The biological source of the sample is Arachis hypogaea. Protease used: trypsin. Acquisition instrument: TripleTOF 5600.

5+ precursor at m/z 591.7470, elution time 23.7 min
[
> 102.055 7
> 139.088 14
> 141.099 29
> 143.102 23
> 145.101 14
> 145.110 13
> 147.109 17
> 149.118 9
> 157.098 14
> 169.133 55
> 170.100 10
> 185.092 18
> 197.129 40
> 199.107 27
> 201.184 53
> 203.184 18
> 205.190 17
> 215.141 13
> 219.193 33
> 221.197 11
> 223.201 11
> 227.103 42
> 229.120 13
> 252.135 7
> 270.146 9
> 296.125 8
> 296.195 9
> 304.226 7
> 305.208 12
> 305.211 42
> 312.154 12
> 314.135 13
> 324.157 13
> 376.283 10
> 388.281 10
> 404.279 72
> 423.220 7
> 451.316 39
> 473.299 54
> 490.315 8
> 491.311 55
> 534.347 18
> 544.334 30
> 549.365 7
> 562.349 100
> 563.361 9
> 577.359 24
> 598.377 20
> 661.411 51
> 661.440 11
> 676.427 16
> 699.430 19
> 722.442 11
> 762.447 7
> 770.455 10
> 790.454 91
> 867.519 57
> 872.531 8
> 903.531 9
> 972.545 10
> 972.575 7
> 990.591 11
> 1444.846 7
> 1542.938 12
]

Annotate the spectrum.
y1: 451.316
y2: 598.377
y3: 699.430
y4: 770.455
y5: 867.519
y8++: 722.442
y9: 1542.938
b1: 404.279
b2: 491.311
b3: 562.349
b4: 661.411
b5: 790.454
b6: 903.531
b7: 990.591
b2-H2O: 473.299
b3-H2O: 544.334
b7-H2O: 972.575
a1: 376.283
a3: 534.347
internal SP-CO: 157.098
internal PV-CO: 169.133
internal SP: 185.092
internal PV: 197.129
internal PE-CO: 199.107
internal PE: 227.103
internal PVV: 296.195
internal SPE: 314.135
internal PEPV: 423.220
internal SGK[+304.2054]: 577.359
internal VSGK[+304.2054]: 676.427
immonium E: 102.055
tag ion: 305.211

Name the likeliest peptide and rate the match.
[+304.2054]-VSAVEISPEPVVSGK[+304.2054]PATFK[+304.2054], probability 0.99

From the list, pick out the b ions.
b1, b2, b3, b4, b5, b6 and b7.

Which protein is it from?
MD-2-related lipid-recognition domain-containing protein (Ahy_B03g067213, A0A445A645), residues 41 to 60.

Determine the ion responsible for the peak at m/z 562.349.
At m/z 562.349 the ion is b3, which denotes the first 3 residues (VSA), charge 1+.

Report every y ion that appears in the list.
y1, y2, y3, y4, y5, y8 and y9.